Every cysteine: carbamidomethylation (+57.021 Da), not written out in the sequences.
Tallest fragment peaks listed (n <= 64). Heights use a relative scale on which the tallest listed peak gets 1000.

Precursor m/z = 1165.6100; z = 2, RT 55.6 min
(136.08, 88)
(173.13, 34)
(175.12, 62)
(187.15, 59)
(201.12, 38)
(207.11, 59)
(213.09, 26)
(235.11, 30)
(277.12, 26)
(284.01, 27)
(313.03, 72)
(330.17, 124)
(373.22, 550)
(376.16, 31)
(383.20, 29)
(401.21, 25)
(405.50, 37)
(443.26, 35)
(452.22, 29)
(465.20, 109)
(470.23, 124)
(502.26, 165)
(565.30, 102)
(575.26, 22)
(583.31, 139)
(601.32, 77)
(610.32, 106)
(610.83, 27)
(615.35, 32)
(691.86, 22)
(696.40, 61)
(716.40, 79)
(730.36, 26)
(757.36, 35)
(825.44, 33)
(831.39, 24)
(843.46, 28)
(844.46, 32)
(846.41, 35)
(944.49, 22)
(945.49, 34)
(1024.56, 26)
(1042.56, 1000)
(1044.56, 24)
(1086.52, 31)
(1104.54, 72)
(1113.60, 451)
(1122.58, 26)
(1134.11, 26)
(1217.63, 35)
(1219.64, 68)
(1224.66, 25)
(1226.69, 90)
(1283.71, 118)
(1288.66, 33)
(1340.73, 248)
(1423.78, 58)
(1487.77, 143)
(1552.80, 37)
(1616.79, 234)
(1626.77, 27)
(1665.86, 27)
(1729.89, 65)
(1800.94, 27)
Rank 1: SIELSALEM(ox)GGLAPTQTLEPTR (0.99)
Modified residues: oxidation on M9 | Precursor mass error: +9.4 ppm | Bonds covered: 18 of 21 | Taxon: Homo sapiens | Residues the ladder does not order: S1-I2, P14-T15, P20-T21
Labelled peaks:
175.12,y1
373.22,y3
502.26,y4
615.35,y5
716.40,y6
844.46,y7
1042.56,y9
1113.60,y10
1226.69,y11
1283.71,y12
1340.73,y13
1487.77,y14
1616.79,y15
1729.89,y16
1800.94,y17
944.49,y18(2+)
201.12,b2
330.17,b3
443.26,b4
601.32,b6
843.46,b8
1104.54,b11
1217.63,b12
1288.66,b13
1024.56,y9-H2O
583.31,b6-H2O
696.40,b7-H2O
825.44,b8-H2O
1086.52,b11-H2O
1224.66,b13-CH4SO
173.13,a2
401.21,int. ELSA

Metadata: Sample species: Homo sapiens. Fragmentation was done with HCD.